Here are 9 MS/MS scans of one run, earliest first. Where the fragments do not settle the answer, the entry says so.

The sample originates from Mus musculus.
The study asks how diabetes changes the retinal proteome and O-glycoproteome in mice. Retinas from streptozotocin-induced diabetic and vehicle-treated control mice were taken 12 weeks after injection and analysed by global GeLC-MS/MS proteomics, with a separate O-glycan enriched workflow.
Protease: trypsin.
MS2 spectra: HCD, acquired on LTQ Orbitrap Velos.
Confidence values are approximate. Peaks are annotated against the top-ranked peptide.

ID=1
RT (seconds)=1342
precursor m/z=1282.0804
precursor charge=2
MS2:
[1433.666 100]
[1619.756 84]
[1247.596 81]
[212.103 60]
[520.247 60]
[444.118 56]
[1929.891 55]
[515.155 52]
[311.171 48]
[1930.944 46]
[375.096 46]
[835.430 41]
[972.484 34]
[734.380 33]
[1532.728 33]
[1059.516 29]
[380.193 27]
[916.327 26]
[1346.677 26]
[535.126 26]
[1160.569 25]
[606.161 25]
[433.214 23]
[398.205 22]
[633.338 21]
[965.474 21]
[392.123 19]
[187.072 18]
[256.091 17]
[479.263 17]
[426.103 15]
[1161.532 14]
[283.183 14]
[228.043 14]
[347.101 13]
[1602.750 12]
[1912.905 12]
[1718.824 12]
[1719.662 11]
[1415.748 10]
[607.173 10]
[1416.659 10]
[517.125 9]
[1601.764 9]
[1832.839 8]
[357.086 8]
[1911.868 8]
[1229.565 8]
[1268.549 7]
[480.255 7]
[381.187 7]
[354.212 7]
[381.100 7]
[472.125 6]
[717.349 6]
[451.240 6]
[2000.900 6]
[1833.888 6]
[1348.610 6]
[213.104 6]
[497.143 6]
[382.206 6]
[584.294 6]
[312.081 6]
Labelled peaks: SGE(-18.01) internal = 256.09, PNV internal = 311.17, APNV internal = 382.21, PNVS internal = 398.21, y5 = 433.21, y6 = 520.25, y7 = 633.34, y15^2 = 717.35, y8 = 734.38, y9 = 835.43, y20^2 = 965.47, y10 = 972.48, y11 = 1059.52, y12 = 1160.57, y13-18 = 1229.57, y13 = 1247.60, y14 = 1346.68, y15-17 = 1416.66, y17-18 = 1601.76, y17-17 = 1602.75, y20-17 = 1912.91
Leading candidate: M(+15.99)SGE(-18.01)C(+57.02)APNVSVSVSTSHTTISGGGSR
How sure: 20%
Next best: M(+15.99)S(-18.01)GEC(+57.02)APNVSVSVSTSHTTISGGGSR (prob. 15%)
Too few site-determining ions to place the modification firmly.

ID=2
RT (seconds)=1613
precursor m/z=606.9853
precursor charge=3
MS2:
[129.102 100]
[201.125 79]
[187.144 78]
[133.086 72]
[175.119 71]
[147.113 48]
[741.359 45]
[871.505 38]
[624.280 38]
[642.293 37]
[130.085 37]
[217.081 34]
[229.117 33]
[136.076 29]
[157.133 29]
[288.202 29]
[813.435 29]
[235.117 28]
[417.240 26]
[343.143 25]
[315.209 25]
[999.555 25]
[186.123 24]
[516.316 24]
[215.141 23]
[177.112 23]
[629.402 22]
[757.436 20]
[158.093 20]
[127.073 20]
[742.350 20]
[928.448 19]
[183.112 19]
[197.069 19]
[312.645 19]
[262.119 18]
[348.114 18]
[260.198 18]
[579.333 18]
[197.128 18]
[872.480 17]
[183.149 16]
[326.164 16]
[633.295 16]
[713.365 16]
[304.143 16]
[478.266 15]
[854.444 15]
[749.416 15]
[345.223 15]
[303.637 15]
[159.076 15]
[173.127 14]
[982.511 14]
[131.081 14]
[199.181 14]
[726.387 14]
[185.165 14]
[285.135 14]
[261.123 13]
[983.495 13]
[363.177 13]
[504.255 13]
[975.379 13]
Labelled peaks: none
Leading candidate: no reliable match

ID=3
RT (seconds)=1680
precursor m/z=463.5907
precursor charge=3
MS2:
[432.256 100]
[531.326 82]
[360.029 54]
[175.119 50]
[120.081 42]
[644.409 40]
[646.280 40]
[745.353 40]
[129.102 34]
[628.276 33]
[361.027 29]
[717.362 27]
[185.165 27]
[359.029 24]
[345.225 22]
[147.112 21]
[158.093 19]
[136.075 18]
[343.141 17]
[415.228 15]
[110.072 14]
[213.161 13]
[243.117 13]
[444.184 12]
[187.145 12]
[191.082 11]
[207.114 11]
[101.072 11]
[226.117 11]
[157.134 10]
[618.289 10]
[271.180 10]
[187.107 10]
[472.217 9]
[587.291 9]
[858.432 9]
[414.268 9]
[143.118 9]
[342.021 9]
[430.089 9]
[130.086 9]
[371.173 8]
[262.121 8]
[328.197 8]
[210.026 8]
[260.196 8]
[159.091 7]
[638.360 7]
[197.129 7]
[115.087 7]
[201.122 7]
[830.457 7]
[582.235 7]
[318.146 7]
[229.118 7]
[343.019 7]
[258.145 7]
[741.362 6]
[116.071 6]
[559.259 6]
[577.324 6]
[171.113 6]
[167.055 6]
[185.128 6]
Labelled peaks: imm(Q) = 101.07, GL-28 internal = 143.12, y1-17 = 158.09, GL internal = 171.11, y1 = 175.12, VL-28 internal = 185.17, SV internal = 187.11, b2-64 = 197.13, VL internal = 213.16, b2-18 = 243.12, SGL internal = 258.15, y2-17 = 271.18, y3-17 = 328.20, y3 = 345.23, b3-18 = 371.17, y4-17 = 415.23, y4 = 432.26, b4 = 472.22, y5 = 531.33, b5 = 559.26, a6 = 618.29, b6-18 = 628.28, y6 = 644.41, b6 = 646.28, a7 = 717.36, b7 = 745.35, b8 = 858.43
Leading candidate: M(+15.99)LQT(-18.01)SSVLVSGLR
How sure: 25%
Next best: M(+15.99)LQTSS(-18.01)VLVSGLR (prob. 20%); M(+15.99)LQTS(-18.01)SVLVSGLR (prob. 15%)
Too few site-determining ions to place the modification firmly.

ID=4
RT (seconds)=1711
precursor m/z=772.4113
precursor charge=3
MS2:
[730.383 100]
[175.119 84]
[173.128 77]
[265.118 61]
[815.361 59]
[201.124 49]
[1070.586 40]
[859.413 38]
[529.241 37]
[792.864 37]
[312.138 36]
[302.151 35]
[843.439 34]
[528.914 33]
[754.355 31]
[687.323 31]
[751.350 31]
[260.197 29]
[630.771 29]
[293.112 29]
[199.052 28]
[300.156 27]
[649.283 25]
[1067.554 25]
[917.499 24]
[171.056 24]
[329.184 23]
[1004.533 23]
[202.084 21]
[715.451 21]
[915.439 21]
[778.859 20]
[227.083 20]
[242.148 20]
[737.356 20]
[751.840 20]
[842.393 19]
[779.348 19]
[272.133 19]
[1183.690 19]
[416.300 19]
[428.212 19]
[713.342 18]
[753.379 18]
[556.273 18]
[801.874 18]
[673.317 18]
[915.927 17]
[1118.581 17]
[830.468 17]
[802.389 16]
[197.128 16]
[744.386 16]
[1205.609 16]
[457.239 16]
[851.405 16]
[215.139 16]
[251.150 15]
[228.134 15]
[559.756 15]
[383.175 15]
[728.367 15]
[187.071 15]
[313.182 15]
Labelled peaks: none
Leading candidate: none found

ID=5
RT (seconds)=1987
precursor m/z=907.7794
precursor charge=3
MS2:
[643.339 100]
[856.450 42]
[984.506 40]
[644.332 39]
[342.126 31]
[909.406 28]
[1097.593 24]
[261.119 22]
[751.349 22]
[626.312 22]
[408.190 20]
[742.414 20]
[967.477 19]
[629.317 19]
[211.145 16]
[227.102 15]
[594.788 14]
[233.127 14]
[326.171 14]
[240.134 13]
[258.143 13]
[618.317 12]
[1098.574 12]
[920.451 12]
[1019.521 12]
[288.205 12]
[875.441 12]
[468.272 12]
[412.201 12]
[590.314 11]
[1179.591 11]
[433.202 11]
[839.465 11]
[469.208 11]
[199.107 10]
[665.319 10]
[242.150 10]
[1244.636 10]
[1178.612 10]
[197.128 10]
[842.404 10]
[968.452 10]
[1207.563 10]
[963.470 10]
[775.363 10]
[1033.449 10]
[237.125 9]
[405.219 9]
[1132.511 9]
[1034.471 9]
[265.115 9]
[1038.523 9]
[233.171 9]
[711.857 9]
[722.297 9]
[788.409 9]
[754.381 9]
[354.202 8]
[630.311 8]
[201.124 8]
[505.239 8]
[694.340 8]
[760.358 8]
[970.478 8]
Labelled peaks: b2-18 = 240.13, b2 = 258.14, PED internal = 342.13, PLE(+14.02) internal = 354.20, PYF internal = 408.19, y3 = 433.20, y5-17 = 626.31, y5 = 643.34, b5 = 665.32, y6 = 742.41, y7 = 856.45, y8-17 = 967.48, y8 = 984.51, y9 = 1097.59
Leading candidate: EKPYFPIPEDC(+57.02)TFIQNVPLE(+14.02)DR
How sure: 40%

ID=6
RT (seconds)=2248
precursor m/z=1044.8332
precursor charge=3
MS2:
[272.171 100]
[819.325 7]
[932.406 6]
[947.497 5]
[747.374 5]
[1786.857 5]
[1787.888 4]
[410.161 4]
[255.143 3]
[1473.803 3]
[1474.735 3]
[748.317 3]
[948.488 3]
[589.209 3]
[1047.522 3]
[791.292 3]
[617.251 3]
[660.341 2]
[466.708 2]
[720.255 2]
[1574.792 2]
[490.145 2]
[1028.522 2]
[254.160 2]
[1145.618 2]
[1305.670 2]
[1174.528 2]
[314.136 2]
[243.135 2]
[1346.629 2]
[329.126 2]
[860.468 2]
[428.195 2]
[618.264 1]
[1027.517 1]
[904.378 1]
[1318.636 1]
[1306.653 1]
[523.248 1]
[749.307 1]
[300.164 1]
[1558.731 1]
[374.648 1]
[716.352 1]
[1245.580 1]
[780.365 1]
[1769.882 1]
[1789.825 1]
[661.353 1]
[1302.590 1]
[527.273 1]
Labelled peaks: TPD internal = 314.14, PAC(+57.02) internal = 329.13, PAC(+57.02)V internal = 428.20, b6 = 617.25, y6 = 660.34, y7 = 747.37, b8 = 819.33, y8 = 860.47, b9 = 932.41, y9 = 947.50, y11 = 1145.62, b11 = 1174.53, b12 = 1245.58, y12 = 1305.67, b13 = 1346.63, y15 = 1574.79, y17-17 = 1769.88, y17 = 1786.86
Leading candidate: M(+15.99)GME(-18.01)AVMALLEATPDTPAC(+57.02)VVSLSGNQSVR
How sure: 25%
Next best: MGM(+15.99)E(-18.01)AVMALLEATPDTPAC(+57.02)VVSLSGNQSVR (prob. 10%)
Too few site-determining ions to place the modification firmly.

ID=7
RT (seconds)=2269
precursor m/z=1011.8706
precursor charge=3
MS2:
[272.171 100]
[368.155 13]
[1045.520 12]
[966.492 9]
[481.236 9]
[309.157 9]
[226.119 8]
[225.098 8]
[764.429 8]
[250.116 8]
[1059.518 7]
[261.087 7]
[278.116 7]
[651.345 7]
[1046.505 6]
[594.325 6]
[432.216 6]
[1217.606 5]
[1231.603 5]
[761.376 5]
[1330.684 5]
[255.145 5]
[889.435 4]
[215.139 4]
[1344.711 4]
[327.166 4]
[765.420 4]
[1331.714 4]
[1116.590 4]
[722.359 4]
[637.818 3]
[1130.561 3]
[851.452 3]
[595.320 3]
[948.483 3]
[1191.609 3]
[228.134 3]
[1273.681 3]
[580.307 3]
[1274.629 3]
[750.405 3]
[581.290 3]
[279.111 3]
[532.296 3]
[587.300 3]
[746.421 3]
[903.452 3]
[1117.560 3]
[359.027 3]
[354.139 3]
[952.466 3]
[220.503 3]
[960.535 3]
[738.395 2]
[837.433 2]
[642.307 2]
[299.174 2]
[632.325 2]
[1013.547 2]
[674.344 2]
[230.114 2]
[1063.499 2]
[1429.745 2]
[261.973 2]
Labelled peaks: TL internal = 215.14, b2 = 225.10, PQ internal = 226.12, QV internal = 228.13, QT internal = 230.11, y2-17 = 255.15, y2 = 272.17, PQT-18 internal = 309.16, PQT internal = 327.17, b3 = 368.16, b4 = 481.24, b11-18^2 = 587.30, b5 = 594.33, b12-18^2 = 637.82, b6 = 651.35, y6 = 674.34, b7-18 = 746.42, y7 = 761.38, b7 = 764.43, b8 = 851.45, y8 = 889.44, b9-18 = 948.48, b9 = 966.49, y10 = 1045.52, b11 = 1191.61, y12 = 1217.61, b12-18 = 1274.63, y13 = 1330.68, y14 = 1429.75
Leading candidate: SHE(+14.02)ILGISDPQTLAQVLTAGVQSSLSDPR
How sure: 90%
Backbone bonds with an ion: 17 of 28 | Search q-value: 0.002 | Protein's organism: Mus musculus | Stretches of unproven order: S1-H2, P10-Q11, T12-Q15, T18-A19, G20-V21, S24-D27, P28-R29

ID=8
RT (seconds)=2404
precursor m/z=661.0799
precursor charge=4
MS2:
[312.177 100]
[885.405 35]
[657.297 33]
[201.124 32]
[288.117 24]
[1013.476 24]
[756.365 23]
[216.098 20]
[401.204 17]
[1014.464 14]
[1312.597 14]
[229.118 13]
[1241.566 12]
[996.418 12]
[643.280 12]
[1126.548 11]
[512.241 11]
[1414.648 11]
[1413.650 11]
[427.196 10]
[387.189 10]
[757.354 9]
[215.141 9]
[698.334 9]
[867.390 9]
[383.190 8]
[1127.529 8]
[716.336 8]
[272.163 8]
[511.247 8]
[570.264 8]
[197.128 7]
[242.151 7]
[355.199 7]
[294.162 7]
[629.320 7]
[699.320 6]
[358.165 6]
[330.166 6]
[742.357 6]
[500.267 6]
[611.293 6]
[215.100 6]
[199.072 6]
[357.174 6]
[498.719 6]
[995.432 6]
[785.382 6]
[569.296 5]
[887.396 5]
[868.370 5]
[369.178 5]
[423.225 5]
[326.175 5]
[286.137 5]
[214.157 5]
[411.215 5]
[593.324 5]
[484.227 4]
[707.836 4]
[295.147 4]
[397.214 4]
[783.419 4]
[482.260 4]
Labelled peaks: LT-18 internal = 197.13, SL internal = 201.12, QL-28 internal = 214.16, LT internal = 215.14, SQ internal = 216.10, DL internal = 229.12, QL internal = 242.15, b3 = 272.16, AVD internal = 286.14, TAD internal = 288.12, y2-17 = 295.15, y2 = 312.18, LES internal = 330.17, DLQ internal = 357.17, b4-18 = 369.18, b4 = 387.19, ESLA internal = 401.20, b5-18 = 482.26, y8-17^2 = 498.72, b5 = 500.27, y4 = 570.26, b6-18 = 611.29, b6 = 629.32, y5 = 657.30, b7-18 = 698.33, b7 = 716.34, y6 = 756.37, y7-18 = 867.39, y7-17 = 868.37, y7 = 885.41, y8 = 1013.48, y9 = 1126.55, y10 = 1241.57, y11 = 1312.60, y12 = 1413.65, y12 13C = 1414.65
Leading candidate: TAVDLESLASQLTADLQEVSE(+14.02)DHR
How sure: 90%
Backbone bonds with an ion: 15 of 23 | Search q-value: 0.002 | Protein's organism: Mus musculus | Stretches of unproven order: T1-V3, L8-L12, E21-D22, H23-R24

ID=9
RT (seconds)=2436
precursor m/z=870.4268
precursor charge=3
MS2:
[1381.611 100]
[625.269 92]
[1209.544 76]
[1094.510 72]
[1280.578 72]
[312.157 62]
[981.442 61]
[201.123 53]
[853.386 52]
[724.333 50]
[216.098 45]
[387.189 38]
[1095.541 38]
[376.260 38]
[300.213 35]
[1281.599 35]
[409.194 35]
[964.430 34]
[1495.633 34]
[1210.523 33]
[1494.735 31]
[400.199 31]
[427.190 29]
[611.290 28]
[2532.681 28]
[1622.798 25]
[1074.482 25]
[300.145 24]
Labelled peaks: SL internal = 201.12, SQ internal = 216.10, b4 = 387.19, y3 = 409.19, y7^2 = 427.19, y5 = 625.27, y6 = 724.33, y7 = 853.39, y8-17 = 964.43, y8 = 981.44, y9 = 1094.51, y10 = 1209.54, y11 = 1280.58, y12 = 1381.61, y13 = 1494.74, y14 = 1622.80
Leading candidate: TAVDLESLASQLTADLQEVSED(-18.01)HR
How sure: 80%